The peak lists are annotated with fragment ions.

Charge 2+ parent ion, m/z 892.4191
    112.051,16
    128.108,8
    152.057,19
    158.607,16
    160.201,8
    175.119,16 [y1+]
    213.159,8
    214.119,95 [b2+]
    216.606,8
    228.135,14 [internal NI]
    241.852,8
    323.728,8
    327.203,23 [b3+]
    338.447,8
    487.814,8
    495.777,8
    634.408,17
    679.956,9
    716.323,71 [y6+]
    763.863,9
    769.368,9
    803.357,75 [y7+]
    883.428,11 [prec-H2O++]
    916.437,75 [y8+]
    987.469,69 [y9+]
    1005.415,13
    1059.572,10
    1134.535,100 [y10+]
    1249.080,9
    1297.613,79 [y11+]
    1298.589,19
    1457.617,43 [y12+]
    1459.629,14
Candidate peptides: {"VNIC[+57.0215]YFALSPEDEAR": "secure, 99%"}
Elemental formula: C78H118N20O26S; Precursor mass error: -0.6 ppm; Share of listed intensity explained: 74%; Bond coverage: 9 of 14; Organism: Escherichia coli; Measured neutral mass: 1782.824 Da

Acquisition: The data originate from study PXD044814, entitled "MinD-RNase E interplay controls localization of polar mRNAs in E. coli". This sample is of Escherichia coli origin. Conditions of this sample: strain: chi1488 (minicell-producing); material: minicells (cell poles); extract: anti-GFP pull-down of MS2-GFP-bound RNA, on-bead tryptic digest. The digestion used trypsin. What were the spectra measured on? Q Exactive Plus. The software merged each recognised isotope cluster into one peak at charge 1.